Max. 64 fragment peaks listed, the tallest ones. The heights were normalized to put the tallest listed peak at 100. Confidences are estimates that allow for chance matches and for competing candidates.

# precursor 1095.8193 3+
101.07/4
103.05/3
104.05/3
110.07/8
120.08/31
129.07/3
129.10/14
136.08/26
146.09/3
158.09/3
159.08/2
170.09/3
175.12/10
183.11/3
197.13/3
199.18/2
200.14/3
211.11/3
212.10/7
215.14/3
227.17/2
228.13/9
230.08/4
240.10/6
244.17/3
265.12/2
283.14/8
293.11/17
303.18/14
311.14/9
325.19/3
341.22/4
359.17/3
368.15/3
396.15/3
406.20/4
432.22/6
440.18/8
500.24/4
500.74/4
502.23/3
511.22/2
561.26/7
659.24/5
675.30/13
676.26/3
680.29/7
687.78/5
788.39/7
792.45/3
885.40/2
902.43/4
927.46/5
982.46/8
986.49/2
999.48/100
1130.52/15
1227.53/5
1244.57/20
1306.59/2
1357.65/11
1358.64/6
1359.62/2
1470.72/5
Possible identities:
  ADNNFNKEQQ[+0.9840]N[+0.9840]AFYEILNMPNLNEEQR, probability 0.15
  ADNNFNKEQ[+0.9840]QN[+0.9840]AFYEILNMPNLNEEQR, probability 0.15
  ADNNFNKEQQ[+0.9840]NAFYEILNMPNLNEEQR isolated at M+1, probability 0.10
  ADNNFNKEQ[+0.9840]QNAFYEILNMPNLNEEQR isolated at M+1, probability 0.10
Observed mass: 3284.436 Da
Identified fragments for the first candidate:
101.07/4 <imm Q>
103.05/3 <unassigned>
104.05/3 <imm M>
110.07/8 <unassigned>
120.08/31 <imm F>
129.07/3 <unassigned>
129.10/14 <unassigned>
136.08/26 <imm Y>
146.09/3 <unassigned>
158.09/3 <y1-NH3>
159.08/2 <a2>
170.09/3 <unassigned>
175.12/10 <y1>
183.11/3 <unassigned>
197.13/3 <unassigned>
199.18/2 <int IL-CO>
200.14/3 <int LN-CO>
211.11/3 <unassigned>
212.10/7 <int PN>
215.14/3 <unassigned>
227.17/2 <int IL>
228.13/9 <int LN>
230.08/4 <int DN>
240.10/6 <unassigned>
244.17/3 <unassigned>
265.12/2 <int YE-CO>
283.14/8 <int FY-CO>
293.11/17 <int YE>
303.18/14 <y2>
311.14/9 <int FY>
325.19/3 <int PNL>
341.22/4 <int ILN>
359.17/3 <int LNM>
368.15/3 <unassigned>
396.15/3 <unassigned>
406.20/4 <int YEI>
432.22/6 <y3>
440.18/8 <int FYE>
500.24/4 <y8++>
500.74/4 <y8++ M+1>
502.23/3 <unassigned>
511.22/2 <int AFYE>
561.26/7 <y4>
659.24/5 <b6-NH3>
675.30/13 <y5>
676.26/3 <b6>
680.29/7 <unassigned>
687.78/5 <unassigned>
788.39/7 <y6>
792.45/3 <unassigned>
885.40/2 <y7-NH3>
902.43/4 <y7>
927.46/5 <unassigned>
982.46/8 <y8-NH3>
986.49/2 <unassigned>
999.48/100 <y8>
1130.52/15 <y9>
1227.53/5 <y10-NH3>
1244.57/20 <y10>
1306.59/2 <unassigned>
1357.65/11 <y11>
1358.64/6 <unassigned>
1359.62/2 <unassigned>
1470.72/5 <y12>

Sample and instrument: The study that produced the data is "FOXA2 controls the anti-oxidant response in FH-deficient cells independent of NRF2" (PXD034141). organism=Mus musculus. Cells dual crosslinked (DSG, formaldehyde), anti-FOXA2 or IgG immunoprecipitation, on-bead trypsin digestion, C18 cleanup; Dionex UltiMate 3000 UHPLC with Q Exactive HF, DDA top 10, HCD 28%, MS1 400-1600 m/z. Sample details: strain: Fh1-/- clone 1 cell line; material: cells; genotype: Fh1 knockout; treatment: normal IgG pull-down; time: 48 hours culture; extract: RIME immunoprecipitation, on-bead tryptic digest. Peptides were produced with trypsin as the protease. How were the spectra acquired? On Q Exactive HF, using HCD.